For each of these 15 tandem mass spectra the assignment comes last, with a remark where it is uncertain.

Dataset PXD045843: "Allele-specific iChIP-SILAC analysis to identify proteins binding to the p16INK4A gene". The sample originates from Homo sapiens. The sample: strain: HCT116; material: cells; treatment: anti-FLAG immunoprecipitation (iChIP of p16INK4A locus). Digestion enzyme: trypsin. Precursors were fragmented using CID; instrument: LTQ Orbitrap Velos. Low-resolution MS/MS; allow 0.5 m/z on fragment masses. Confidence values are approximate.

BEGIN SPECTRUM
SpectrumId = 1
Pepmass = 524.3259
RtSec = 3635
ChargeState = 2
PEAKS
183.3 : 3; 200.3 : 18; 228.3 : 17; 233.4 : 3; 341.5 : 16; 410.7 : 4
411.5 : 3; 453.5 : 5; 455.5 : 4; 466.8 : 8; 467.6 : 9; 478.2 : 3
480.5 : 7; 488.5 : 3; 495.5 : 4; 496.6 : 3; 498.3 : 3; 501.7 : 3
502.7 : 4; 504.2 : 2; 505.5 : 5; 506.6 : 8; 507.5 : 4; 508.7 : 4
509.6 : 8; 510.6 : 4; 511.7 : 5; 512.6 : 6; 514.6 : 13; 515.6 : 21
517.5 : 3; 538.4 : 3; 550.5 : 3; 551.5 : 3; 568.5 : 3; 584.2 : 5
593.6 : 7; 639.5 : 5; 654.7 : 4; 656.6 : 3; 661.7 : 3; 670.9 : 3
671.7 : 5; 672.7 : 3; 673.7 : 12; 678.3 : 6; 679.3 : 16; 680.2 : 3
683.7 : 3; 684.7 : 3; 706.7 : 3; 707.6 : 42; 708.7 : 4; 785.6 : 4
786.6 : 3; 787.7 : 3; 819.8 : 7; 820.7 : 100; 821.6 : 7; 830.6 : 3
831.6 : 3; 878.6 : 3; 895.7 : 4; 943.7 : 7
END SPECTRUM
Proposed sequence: NLLNLDVIK[Label:13C(6)]
Conf.: near certain
Protein match: WD repeat-containing protein 36 (WDR36, Q8NI36)
Taxon: Homo sapiens
Order taken from the database: V7-I8
Matched peaks: y4 at 480.5; y5 at 593.6; y6 at 707.6; y7 at 820.7; y8 2+ at 467.6; b2 at 228.3; b3 at 341.5; b4 at 455.5; b5 at 568.5; b6 at 683.7; b8 at 895.7; b5-H2O at 550.5; b8-NH3 at 878.6; a2 at 200.3; prec-H2O 2+ at 515.6; y6 M+1 at 708.7; y7 M+1 at 821.6

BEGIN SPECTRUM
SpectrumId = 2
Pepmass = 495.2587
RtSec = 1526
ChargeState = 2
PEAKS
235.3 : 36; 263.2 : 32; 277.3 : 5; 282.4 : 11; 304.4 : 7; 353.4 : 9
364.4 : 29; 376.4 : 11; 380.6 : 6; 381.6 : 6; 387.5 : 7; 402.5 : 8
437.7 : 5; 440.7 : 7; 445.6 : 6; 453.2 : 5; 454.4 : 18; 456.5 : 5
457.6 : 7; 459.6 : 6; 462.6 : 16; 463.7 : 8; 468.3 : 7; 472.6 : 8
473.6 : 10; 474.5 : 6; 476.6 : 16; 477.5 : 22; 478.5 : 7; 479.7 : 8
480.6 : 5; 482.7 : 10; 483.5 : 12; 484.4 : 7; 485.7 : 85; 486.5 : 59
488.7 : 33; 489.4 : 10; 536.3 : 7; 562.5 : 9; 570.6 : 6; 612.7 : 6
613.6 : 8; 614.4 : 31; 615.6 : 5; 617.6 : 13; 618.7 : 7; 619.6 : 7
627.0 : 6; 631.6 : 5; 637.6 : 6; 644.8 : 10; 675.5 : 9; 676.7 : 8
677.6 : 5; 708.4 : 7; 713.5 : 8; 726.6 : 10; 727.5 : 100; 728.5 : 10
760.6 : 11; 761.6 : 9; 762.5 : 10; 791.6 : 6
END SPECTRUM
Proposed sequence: YVLC[Carbamidomethyl]TAPR[Label:13C(6)15N(4)]
Conf.: near certain
Protein match: DNA replication licensing factor MCM3 (MCM3, P25205)
Taxon: Homo sapiens
Order taken from the database: Y1-V2, P7-R8
Matched peaks: y2 at 282.4; y3 at 353.4; y4 at 454.4; y5 at 614.4; y6 at 727.5; y6 2+ at 364.4; b2 at 263.2; b3 at 376.4; b4 at 536.3; b5 at 637.6; b6 at 708.4; a2 at 235.3; prec-H2O 2+ at 486.5; y5 M+1 at 615.6; y6 M+1 at 728.5

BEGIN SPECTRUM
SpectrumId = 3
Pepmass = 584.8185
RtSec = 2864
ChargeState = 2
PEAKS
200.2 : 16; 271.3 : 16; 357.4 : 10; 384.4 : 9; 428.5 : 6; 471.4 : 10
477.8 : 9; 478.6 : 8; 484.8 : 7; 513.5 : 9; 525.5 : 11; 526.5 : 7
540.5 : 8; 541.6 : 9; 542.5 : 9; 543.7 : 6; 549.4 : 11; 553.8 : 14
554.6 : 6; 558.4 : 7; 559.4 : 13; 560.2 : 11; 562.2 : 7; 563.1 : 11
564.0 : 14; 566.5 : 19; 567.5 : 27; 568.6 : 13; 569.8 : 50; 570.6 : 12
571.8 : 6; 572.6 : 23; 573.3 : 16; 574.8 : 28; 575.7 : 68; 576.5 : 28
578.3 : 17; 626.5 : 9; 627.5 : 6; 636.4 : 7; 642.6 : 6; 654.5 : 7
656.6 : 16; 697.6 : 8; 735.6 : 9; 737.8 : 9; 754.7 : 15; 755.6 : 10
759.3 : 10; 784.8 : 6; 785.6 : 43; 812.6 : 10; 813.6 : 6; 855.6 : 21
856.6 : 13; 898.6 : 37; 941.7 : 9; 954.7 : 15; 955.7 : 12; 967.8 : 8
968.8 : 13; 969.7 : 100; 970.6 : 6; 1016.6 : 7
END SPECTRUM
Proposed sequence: AQALEDLAGFK[Label:13C(6)]
Conf.: toss-up
Alternatives: AQAIEDLAGFK[Label:13C(6)] - toss-up
Matched peaks, assuming the first: y3 at 357.4; y4 at 428.5; y5 at 541.6; y6 at 656.6; y7 at 785.6; y8 at 898.6; y9 at 969.7; b2 at 200.2; b3 at 271.3; b4 at 384.4; b5 at 513.5; b8 at 812.6; b10 at 1016.6; y10-H2O 2+ at 540.5; prec-H2O 2+ at 575.7; b8 M+1 at 813.6; y9 M+1 at 970.6

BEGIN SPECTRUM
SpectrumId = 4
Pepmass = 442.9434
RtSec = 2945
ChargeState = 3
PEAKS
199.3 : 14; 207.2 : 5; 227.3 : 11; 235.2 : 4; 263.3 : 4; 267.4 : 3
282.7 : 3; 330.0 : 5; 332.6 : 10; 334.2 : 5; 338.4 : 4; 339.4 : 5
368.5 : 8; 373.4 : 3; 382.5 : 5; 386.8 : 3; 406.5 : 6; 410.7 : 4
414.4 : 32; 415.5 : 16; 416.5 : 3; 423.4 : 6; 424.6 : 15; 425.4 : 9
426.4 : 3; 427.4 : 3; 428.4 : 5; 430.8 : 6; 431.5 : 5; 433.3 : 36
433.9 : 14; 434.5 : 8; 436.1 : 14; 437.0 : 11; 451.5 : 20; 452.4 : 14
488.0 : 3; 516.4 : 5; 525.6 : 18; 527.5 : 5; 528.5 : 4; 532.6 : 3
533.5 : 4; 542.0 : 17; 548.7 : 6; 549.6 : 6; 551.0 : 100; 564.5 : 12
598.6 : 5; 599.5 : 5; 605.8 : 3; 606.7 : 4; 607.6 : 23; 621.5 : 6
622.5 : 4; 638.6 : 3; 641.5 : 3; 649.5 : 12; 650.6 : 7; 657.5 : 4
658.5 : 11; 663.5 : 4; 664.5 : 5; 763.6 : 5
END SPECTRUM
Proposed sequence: LIAHAGSLLNLAK[Label:13C(6)]
Conf.: very likely
Protein match: Nucleolar protein 58 (NOP58, Q9Y2X3)
Taxon: Homo sapiens
Order taken from the database: A3-L8, N10-K13
Matched peaks: y4 at 451.5; y5 at 564.5; y11 2+ at 551.0; y12 2+ at 607.6; b2 at 227.3; b8 at 763.6; y4-H2O at 433.3; y11-H2O 2+ at 542.0; a2 at 199.3

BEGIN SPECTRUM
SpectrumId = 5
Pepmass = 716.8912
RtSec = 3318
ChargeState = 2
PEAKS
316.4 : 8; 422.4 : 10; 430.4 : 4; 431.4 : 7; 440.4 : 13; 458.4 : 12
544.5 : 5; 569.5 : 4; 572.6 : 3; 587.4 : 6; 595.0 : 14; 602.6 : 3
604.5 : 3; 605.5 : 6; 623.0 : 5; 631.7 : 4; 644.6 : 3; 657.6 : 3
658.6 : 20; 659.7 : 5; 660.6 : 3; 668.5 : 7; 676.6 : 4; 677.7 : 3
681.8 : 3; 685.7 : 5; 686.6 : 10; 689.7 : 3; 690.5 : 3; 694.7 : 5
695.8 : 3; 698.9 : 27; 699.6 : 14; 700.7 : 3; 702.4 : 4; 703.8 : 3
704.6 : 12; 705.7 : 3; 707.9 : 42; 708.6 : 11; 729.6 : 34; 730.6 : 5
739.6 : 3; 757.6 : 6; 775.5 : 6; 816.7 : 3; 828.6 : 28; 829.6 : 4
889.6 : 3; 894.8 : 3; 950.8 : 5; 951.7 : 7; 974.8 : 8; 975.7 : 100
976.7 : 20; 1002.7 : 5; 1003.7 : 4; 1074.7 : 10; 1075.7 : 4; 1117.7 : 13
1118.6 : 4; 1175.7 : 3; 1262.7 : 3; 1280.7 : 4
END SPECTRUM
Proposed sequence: LGSTVFVANLDYK[Label:13C(6)]
Conf.: near certain
Protein match: Heterogeneous nuclear ribonucleoprotein M (HNRNPM, P52272)
Taxon: Homo sapiens
Order taken from the database: L1-S3
Matched peaks: y2 at 316.4; y3 at 431.4; y4 at 544.5; y5 at 658.6; y6 at 729.6; y7 at 828.6; y8 at 975.7; y9 at 1074.7; y10 at 1175.7; b5 at 458.4; b6 at 605.5; b7 at 704.6; b8 at 775.5; b9 at 889.6; b10 at 1002.7; b11 at 1117.7; b12 at 1280.7; b5-H2O at 440.4; b6-H2O at 587.4; b7-H2O at 686.6; b8-H2O at 757.6; a5 at 430.4; prec-H2O 2+ at 707.9; y5 M+1 at 659.7; b7 M+1 at 705.7; y6 M+1 at 730.6; y7 M+1 at 829.6; y8 M+1 at 976.7; b10 M+1 at 1003.7; y9 M+1 at 1075.7; b11 M+1 at 1118.6

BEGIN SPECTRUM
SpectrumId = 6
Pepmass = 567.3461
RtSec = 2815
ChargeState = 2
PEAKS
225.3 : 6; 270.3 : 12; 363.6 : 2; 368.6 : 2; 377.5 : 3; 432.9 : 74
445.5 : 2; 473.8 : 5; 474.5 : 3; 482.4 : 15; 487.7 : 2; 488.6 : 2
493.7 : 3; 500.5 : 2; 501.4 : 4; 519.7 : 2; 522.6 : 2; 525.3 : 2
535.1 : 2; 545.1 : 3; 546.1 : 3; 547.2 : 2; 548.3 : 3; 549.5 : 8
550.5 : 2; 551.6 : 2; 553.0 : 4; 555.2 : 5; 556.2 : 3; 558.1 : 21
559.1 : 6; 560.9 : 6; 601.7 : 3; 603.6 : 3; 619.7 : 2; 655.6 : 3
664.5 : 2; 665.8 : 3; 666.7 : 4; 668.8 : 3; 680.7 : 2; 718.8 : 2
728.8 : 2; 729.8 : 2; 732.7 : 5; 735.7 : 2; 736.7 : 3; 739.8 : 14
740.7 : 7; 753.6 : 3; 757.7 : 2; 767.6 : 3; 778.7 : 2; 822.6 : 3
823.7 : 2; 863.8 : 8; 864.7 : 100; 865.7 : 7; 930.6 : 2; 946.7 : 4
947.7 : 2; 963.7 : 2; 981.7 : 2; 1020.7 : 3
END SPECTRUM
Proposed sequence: IGVPSATEIIK[Label:13C(6)]
Conf.: near certain
Protein match: Nucleolar RNA helicase 2 (DDX21, Q9NR30)
Taxon: Homo sapiens
Order taken from the database: S5-K11
Matched peaks: y7 at 767.6; y8 at 864.7; y8 2+ at 432.9; y9 2+ at 482.4; y10 at 1020.7; b3 at 270.3; y9-NH3 at 946.7; prec-H2O 2+ at 558.1; y8 M+1 at 865.7; y9-NH3 M+1 at 947.7

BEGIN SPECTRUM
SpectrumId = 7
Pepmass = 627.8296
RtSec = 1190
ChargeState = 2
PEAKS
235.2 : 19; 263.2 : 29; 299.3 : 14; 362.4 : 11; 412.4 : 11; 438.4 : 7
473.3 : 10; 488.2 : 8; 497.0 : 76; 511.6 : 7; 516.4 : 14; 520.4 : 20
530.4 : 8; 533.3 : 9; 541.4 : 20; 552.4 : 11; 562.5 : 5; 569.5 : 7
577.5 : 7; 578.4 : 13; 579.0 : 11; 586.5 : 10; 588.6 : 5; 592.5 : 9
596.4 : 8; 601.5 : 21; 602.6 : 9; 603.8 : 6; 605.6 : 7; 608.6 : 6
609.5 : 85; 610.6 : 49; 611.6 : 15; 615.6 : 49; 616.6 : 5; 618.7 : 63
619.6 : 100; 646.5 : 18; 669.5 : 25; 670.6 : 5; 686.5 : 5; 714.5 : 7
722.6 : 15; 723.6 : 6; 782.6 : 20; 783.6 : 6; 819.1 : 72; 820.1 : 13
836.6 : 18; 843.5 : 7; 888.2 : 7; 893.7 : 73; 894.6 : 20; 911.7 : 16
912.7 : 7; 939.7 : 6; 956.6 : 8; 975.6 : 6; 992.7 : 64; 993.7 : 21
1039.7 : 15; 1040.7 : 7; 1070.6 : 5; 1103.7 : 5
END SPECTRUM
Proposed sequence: VYVGNLGNNGNK[Label:13C(6)]
Conf.: near certain
Protein match: Serine/arginine-rich splicing factor 3 (SRSF3, P84103)
Taxon: Homo sapiens
Order taken from the database: N9-K12
Matched peaks: y4 at 438.4; y5 at 552.4; y6 at 609.5; y7 at 722.6; y8 at 836.6; y9 at 893.7; y10 at 992.7; y10 2+ at 497.0; y11 2+ at 578.4; b2 at 263.2; b3 at 362.4; b5 at 533.3; b6 at 646.5; y6-NH3 at 592.5; y10-NH3 at 975.6; b5-NH3 at 516.4; b7-NH3 at 686.5; a2 at 235.2; prec-H2O 2+ at 618.7; y7 M+1 at 723.6; y9 M+1 at 894.6; y10 M+1 at 993.7

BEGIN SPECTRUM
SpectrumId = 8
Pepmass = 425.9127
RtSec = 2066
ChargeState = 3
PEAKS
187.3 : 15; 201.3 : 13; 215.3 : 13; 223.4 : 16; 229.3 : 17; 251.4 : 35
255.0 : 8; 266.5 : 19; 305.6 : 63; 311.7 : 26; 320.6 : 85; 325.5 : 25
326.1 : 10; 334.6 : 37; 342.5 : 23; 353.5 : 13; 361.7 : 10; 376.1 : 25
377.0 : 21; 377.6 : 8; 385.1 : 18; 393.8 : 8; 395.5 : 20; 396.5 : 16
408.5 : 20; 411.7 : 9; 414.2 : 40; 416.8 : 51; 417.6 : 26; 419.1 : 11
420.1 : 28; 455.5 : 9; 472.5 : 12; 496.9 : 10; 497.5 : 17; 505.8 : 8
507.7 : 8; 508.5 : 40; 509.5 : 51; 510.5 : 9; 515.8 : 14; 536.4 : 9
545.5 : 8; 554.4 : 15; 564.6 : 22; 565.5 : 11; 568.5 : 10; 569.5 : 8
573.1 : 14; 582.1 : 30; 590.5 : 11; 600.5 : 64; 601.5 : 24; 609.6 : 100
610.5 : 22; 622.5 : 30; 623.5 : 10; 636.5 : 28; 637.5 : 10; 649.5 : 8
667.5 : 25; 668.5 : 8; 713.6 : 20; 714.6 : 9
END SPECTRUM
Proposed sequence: LSHETVTIELK[Label:13C(6)]
Conf.: very likely
Protein match: Small nuclear ribonucleoprotein Sm D1 (SNRPD1, P62314)
Taxon: Homo sapiens
Order taken from the database: H3-T5, L10-K11
Matched peaks: y2 at 266.5; y3 at 395.5; y4 at 508.5; y5 at 609.6; y5 2+ at 305.6; y10 2+ at 582.1; b2 at 201.3; b5 at 568.5; b6 at 667.5; b6 2+ at 334.6; b7 2+ at 385.1; y5 M+1 at 610.5; b6 M+1 at 668.5

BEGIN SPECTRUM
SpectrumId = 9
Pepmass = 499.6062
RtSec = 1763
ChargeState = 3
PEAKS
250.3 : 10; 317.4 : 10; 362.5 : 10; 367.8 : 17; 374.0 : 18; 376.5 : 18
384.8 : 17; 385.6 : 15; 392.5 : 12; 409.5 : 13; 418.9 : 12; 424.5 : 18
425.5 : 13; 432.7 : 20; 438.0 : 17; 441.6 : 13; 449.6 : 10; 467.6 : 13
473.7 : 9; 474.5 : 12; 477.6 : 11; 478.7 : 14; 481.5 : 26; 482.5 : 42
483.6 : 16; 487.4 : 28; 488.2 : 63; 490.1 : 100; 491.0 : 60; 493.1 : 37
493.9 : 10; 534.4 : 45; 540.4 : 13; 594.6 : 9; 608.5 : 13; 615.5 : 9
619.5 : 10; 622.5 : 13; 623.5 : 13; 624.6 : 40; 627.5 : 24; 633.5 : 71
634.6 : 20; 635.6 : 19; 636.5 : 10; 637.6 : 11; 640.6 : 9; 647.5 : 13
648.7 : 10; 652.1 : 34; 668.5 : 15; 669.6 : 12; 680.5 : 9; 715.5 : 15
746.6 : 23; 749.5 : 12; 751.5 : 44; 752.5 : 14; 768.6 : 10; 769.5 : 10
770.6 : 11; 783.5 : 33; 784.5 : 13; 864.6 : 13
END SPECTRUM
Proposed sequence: GHNTNVGAIVFHPK[Label:13C(6)]
Conf.: near certain
Protein match: U4/U6 small nuclear ribonucleoprotein Prp4 (PRPF4, O43172)
Taxon: Homo sapiens
Order taken from the database: G1-H2, N3-N5, F11-H12, P13-K14
Matched peaks: y2 at 250.3; y4 at 534.4; y5 at 633.5; y6 at 746.6; y7 2+ at 409.5; y8 2+ at 438.0; y9 2+ at 487.4; y12 2+ at 652.1; b7 at 680.5; b8 at 751.5; b8 2+ at 376.5; b9 at 864.6; b9 2+ at 432.7; b10 2+ at 482.5; b12 2+ at 624.6; b12-H2O 2+ or y5-H2O at 615.5; y5 M+1 at 634.6; b8 M+1 at 752.5

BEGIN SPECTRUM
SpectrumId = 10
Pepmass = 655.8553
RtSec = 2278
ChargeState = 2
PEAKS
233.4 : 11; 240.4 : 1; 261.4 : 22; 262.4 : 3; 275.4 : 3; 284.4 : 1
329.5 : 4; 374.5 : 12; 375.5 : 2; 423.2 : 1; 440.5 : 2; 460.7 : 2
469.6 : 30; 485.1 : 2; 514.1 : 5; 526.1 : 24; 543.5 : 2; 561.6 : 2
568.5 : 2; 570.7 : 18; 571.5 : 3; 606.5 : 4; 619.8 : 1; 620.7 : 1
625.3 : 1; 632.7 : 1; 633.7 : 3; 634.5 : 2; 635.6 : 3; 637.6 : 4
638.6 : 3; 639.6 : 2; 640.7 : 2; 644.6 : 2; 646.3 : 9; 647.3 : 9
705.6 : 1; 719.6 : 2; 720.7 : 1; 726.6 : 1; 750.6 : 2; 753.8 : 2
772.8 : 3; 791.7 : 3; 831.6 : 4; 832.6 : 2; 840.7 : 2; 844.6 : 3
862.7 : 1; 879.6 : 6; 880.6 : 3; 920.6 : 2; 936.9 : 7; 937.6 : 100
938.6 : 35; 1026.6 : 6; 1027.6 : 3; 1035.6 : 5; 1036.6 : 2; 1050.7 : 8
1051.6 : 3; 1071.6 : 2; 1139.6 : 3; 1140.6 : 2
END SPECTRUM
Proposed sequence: FLIPNASQAESK[Label:13C(6)]
Conf.: near certain
Protein match: 14-3-3 protein zeta/delta (YWHAZ, P63104)
Taxon: Homo sapiens
Order taken from the database: F1-L2, N5-K12
Matched peaks: y8 at 840.7; y9 at 937.6; y9 2+ at 469.6; y10 at 1050.7; y10 2+ at 526.1; b2 at 261.4; b3 at 374.5; a2 at 233.4; prec-H2O 2+ at 647.3; b3 M+1 at 375.5; y9 M+1 at 938.6; y10 M+1 at 1051.6

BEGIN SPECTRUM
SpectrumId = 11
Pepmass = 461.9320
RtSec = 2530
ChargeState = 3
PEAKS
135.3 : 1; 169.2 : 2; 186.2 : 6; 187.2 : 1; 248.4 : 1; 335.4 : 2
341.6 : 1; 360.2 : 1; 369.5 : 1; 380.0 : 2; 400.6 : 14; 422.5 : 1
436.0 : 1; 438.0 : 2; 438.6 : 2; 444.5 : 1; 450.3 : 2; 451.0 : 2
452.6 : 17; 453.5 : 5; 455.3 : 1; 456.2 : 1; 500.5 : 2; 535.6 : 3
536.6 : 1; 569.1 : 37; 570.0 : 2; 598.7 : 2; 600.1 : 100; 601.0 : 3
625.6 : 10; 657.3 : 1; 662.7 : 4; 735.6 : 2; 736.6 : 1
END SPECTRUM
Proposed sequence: ANPQVGVAFPHIK[Label:13C(6)]
Conf.: toss-up
Matched peaks: y11 2+ at 600.1; b2 at 186.2

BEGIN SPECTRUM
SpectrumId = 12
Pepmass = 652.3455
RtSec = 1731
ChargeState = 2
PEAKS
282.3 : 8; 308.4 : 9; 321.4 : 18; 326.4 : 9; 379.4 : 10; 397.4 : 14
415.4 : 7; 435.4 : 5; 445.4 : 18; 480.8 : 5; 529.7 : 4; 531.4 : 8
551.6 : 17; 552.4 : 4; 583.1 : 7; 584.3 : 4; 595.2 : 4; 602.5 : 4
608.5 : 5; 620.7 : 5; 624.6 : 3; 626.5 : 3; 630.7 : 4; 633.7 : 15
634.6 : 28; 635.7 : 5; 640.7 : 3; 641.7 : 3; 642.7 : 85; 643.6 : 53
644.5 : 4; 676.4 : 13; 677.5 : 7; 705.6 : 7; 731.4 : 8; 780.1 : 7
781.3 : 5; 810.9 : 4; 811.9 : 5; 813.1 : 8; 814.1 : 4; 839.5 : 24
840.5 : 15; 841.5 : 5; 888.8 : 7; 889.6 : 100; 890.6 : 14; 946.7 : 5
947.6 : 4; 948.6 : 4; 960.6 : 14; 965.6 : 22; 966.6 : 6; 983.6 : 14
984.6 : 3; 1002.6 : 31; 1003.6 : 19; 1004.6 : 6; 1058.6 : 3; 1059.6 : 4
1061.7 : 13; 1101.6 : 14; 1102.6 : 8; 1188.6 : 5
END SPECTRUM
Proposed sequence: ELTAPDENIPAK[Label:13C(6)]
Conf.: likely
Matched peaks: y3 at 321.4; y8 at 889.6; y8 2+ at 445.4; y9 at 960.6; y10 at 1061.7; b4 at 415.4; b9 at 983.6; b4-H2O at 397.4; b9-H2O at 965.6; y5-NH3 or y10 2+ at 531.4; y8 M+1 at 890.6; b9 M+1 at 984.6

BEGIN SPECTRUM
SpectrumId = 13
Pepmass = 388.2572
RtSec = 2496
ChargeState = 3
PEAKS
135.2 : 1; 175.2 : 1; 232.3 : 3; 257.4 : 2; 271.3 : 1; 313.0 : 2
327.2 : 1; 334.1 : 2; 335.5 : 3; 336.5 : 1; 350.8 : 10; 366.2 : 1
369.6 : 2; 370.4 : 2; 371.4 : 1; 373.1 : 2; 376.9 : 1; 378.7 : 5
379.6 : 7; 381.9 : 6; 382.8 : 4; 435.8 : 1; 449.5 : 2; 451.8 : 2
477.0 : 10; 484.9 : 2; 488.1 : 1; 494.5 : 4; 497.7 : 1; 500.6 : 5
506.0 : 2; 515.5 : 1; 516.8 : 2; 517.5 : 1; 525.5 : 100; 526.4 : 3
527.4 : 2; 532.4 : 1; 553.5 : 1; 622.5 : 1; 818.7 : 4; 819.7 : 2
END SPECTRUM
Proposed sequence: LPK[Label:13C(6)]PVQDLIK[Label:13C(6)]
Conf.: near certain
Protein match: Poly [ADP-ribose] polymerase 1 (PARP1, P09874)
Taxon: Homo sapiens
Order taken from the database: P4-Q6, L8-K10
Matched peaks: y3 at 379.6; y4 at 494.5; y7 at 818.7; y8 2+ at 477.0; y9 2+ at 525.5; y9 3+ at 350.8; b6 2+ at 335.5; y7 M+1 at 819.7

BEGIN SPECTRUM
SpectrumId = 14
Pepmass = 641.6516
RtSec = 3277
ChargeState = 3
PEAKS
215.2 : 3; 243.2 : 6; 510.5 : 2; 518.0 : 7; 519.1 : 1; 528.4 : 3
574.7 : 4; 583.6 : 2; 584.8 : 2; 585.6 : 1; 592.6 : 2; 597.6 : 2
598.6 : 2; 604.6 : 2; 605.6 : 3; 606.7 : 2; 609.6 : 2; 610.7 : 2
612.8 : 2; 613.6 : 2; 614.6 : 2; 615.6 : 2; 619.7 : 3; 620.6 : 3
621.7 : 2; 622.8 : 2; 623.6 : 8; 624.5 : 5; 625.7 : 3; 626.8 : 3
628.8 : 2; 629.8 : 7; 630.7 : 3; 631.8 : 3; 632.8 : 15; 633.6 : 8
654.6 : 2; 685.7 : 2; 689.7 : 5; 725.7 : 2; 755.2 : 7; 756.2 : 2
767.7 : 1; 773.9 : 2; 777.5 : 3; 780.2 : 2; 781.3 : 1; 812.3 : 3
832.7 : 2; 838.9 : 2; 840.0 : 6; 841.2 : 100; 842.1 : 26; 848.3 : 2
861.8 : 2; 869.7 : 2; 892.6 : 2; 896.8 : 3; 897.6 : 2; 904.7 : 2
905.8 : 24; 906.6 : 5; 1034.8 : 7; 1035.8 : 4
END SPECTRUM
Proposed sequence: IEGDMIVC[Carbamidomethyl]AAYAHELPK[Label:13C(6)]
Conf.: near certain
Protein match: Large ribosomal subunit protein uL18 (RPL5, P46777)
Taxon: Homo sapiens
Order taken from the database: G3-D4, V7-K17
Matched peaks: y11 2+ at 632.8; y12 2+ at 689.7; y13 2+ at 755.2; y15 2+ at 841.2; y16 2+ at 905.8; b2 at 243.2; a2 at 215.2

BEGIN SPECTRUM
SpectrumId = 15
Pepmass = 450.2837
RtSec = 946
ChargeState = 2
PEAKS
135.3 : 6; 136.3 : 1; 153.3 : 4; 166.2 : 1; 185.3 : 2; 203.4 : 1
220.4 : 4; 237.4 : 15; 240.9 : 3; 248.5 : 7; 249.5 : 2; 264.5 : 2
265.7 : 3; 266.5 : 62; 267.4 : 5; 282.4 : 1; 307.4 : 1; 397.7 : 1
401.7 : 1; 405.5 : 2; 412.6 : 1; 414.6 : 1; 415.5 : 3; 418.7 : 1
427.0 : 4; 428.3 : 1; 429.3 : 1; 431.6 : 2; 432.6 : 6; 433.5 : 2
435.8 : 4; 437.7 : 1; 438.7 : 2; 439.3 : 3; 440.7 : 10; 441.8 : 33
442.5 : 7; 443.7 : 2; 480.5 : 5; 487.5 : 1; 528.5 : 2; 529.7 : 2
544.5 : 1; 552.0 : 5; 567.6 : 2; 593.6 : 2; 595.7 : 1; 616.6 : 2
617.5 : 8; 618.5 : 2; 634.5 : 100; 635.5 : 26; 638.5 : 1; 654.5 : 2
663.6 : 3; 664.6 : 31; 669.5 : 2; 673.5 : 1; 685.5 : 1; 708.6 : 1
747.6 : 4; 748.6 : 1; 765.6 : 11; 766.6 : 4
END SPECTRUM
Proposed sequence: K[Label:13C(6)]GDIVDIK[Label:13C(6)]
Conf.: near certain
Protein match: Large ribosomal subunit protein eL21 (RPL21, P46778)
Taxon: Homo sapiens
Order taken from the database: G2-I4, V5-D6
Matched peaks: y1 at 153.3; y2 at 266.5; y4 at 480.5; y4 2+ at 240.9; y7 at 765.6; b6 at 634.5; y1-H2O at 135.3; b6-H2O at 616.6; b6-NH3 at 617.5; b6-NH3 M+1 at 618.5; b6 M+1 at 635.5; y7 M+1 at 766.6